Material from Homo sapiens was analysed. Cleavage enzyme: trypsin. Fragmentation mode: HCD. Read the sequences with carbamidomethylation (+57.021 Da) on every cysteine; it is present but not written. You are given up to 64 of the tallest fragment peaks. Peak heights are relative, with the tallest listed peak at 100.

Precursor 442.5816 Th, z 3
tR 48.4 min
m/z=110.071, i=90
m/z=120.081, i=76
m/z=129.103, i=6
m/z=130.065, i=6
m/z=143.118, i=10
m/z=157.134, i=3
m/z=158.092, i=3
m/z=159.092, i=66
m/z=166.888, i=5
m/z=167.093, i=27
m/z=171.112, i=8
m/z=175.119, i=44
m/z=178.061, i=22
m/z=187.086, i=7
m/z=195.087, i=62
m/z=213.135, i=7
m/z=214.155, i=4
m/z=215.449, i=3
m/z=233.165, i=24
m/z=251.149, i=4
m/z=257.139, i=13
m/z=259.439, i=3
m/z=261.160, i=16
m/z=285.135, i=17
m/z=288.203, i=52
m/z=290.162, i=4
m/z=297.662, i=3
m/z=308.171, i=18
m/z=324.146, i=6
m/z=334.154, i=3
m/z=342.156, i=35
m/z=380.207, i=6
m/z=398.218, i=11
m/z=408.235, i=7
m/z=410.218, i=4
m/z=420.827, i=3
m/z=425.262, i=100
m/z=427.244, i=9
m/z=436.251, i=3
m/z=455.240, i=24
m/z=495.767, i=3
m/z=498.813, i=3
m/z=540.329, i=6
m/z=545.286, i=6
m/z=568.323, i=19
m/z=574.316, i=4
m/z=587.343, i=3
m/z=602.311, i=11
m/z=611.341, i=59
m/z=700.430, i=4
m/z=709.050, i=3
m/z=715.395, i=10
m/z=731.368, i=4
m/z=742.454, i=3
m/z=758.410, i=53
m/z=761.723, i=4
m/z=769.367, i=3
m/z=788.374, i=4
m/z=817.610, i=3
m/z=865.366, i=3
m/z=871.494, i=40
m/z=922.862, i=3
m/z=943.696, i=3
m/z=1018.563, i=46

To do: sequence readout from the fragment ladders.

Neutral mass 1324.723 Da (precursor m/z 442.5816, 3+).

y-ion series, C-terminus onward, starting at 19.018 (water plus a proton):
y1 175.119: +156.101 = R
y2 288.203: +113.084 = L/I
y3 425.262: +137.059 = H
y4 611.341: +186.079 = W
y5 758.410: +147.069 = F
y6 871.494: +113.084 = L/I
y7 1018.563: +147.069 = F
What remains between the final y ion and the whole peptide (MH+)? 307.17 = an unresolved gap

b ladder from the N-terminus, baseline proton = 1.007:
b2 171.112: +170.105 = a gap that could be A + V, or G + L/I
b3 308.171: +137.059 = H
b4 455.240: +147.069 = F
b5 568.323: +113.083 = L/I
b6 715.395: +147.072 = F

Partial sequence: [gap 170.105]HFLFWHLR. L is written for L/I.

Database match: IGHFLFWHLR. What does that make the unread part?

IG accounts for the 170.105 gap (calc. 170.106).
Calculated mass 1324.719 Da; observed 1324.723 Da.

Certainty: 0.99
Annotated peaks:
mz,ion
175.119,y1
288.203,y2
425.262,y3
213.135,y3^2
611.341,y4
758.410,y5
871.494,y6
436.251,y6^2
1018.563,y7
171.112,b2
308.171,b3
455.240,b4
568.323,b5
715.395,b6
158.092,y1-17
408.235,y3-17
297.662,y4-17^2
290.162,b3-18
143.118,a2
427.244,a4
540.329,a5
167.093,GH-28 internal
195.087,GH internal
233.165,FL-28 internal
251.149,HL internal
257.139,HF-28 internal
261.160,FL internal
285.135,HF internal
324.146,WH internal
334.154,FW internal
342.156,GHF internal
398.218,HFL internal
545.286,HFLF internal
110.071,imm. H
120.081,imm. F
159.092,imm. W